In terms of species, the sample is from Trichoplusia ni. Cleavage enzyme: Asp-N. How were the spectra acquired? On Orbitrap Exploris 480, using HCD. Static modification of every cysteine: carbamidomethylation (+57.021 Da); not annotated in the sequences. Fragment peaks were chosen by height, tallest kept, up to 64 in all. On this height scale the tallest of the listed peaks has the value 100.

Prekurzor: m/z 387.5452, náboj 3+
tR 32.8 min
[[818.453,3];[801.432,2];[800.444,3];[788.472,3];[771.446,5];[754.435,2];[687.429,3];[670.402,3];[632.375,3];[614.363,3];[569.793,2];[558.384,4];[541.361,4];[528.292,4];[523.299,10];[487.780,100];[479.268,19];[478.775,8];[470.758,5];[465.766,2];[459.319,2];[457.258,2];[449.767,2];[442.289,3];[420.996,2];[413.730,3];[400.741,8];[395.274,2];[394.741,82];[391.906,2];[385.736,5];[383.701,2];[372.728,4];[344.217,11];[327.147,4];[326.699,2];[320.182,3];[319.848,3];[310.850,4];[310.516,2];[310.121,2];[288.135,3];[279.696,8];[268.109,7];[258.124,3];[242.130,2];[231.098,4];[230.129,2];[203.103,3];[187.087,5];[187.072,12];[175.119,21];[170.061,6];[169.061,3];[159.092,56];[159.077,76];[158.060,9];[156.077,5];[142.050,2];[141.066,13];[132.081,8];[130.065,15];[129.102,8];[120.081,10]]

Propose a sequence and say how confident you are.
DAWTEVKRR
How sure: high

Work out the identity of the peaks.
159.08 a2
159.09 imm W
169.06 b2-H2O
175.12 y1
187.07 b2
203.10 TE-CO internal
230.13 AW-CO internal
231.10 TE internal
258.12 AW internal
279.70 y4++
288.14 WT internal
344.22 y5++
385.74 y6-H2O++
394.74 y6++
442.29 y3-NH3
459.32 y3
478.78 y7-H2O++
479.27 y7-NH3++
487.78 y7++
523.30 y8++
541.36 y4-NH3
558.38 y4
670.40 y5-NH3
687.43 y5
771.45 y6-NH3
788.47 y6

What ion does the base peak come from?
m/z 487.780 is due to y7++, that is, the last 7 residues (WTEVKRR), charge 2+.

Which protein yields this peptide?
La-related protein 1-like (LOC113508673, A0A7E5X2W4), residues 771 to 779.